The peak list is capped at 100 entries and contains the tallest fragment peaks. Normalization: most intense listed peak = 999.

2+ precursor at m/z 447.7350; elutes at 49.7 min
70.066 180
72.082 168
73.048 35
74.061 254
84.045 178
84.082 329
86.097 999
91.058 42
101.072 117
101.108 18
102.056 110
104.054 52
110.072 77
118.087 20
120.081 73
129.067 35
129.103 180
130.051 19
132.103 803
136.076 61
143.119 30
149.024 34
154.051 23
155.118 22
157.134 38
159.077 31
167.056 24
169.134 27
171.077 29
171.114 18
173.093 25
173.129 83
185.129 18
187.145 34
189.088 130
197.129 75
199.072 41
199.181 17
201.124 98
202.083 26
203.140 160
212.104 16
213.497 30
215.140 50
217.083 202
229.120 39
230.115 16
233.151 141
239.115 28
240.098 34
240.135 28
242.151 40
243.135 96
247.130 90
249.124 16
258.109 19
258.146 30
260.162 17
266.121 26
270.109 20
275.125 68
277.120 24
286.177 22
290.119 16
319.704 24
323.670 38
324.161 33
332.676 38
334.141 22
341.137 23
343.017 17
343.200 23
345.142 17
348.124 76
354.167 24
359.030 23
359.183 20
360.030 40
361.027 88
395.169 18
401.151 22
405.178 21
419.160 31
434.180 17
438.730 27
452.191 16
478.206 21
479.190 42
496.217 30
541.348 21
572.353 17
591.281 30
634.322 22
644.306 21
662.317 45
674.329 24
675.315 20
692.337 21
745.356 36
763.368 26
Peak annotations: 74.06: immonium T | 84.05: immonium E-H2O | 84.08: immonium K-NH3 | 86.10: immonium L/I | 101.11: a1 | 102.06: immonium E | 120.08: immonium F | 132.10: y1 | 212.10: internal-GAT-H2O | 215.14: y2-H2O | 230.12: internal-GAT | 233.15: y2 | 240.10: internal-EGA-H2O | 240.14: b2-H2O | 258.11: internal-EGA | 258.15: b2 | 286.18: y3-H2O | 334.14: internal-FEG | 343.20: y4-H2O | 405.18: internal-FEGA | 438.73: precursor-H2O++ | 591.28: b5 | 634.32: a6 | 644.31: b6-H2O | 662.32: b6 | 745.36: b7-H2O | 763.37: b7
Putative IDs:
- KEFEGATL - 0.80
- anything else - 0.20

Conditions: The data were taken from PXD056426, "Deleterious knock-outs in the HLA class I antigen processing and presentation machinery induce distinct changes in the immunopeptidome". Biological source: Homo sapiens. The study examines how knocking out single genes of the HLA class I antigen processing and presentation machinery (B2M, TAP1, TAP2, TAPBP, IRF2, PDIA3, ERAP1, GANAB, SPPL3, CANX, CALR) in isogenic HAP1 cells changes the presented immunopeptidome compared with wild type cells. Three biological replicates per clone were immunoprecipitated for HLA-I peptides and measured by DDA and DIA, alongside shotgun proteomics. The sample: strain: HAP1; material: cultured cells; extract: HLA class I immunopeptides (W6/32 immunoprecipitation). Digestion enzyme: none used. Note that the data were acquired on Q Exactive HF with HCD fragmentation.